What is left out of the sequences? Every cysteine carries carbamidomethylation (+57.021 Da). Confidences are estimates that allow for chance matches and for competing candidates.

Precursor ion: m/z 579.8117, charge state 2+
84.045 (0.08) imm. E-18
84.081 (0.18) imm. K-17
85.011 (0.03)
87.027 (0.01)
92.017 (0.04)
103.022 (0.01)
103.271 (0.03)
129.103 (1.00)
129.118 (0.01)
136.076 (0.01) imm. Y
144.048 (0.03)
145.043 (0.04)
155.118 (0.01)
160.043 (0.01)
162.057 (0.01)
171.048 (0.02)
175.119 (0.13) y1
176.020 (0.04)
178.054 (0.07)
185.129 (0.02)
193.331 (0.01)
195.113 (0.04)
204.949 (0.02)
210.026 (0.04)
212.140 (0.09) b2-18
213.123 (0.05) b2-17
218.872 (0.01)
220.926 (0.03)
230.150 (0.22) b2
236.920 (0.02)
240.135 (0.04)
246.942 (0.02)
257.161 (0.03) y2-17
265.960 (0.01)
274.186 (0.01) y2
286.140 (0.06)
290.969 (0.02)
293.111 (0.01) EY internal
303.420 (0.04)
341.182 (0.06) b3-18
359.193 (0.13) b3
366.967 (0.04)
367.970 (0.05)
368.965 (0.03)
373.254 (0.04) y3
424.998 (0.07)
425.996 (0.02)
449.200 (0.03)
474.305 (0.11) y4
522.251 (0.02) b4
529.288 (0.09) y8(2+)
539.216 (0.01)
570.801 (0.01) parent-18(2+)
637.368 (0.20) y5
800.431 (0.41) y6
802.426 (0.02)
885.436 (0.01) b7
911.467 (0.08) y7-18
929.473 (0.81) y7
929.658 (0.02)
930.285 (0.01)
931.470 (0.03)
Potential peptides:
1) TKEYYTVVR: near certain, 99%
Modifications: none; Molecular formula: C53H83N13O16; Explained intensity: 57%; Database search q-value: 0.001; Protein match: Uncharacterized protein, isoform A (Dvir\GJ14769, B4MEJ1); Residues: 1217-1225; Species: Drosophila virilis; Order not fixed by the main ion series: none

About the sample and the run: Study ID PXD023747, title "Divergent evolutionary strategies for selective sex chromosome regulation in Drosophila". organism=Drosophila virilis. Conditions of this sample: treatment: FLAG-only control pull-down; extract: anti-FLAG affinity purification, on-bead tryptic digest. The protease here was trypsin. Recorded with HCD fragmentation (instrument: Q Exactive HF).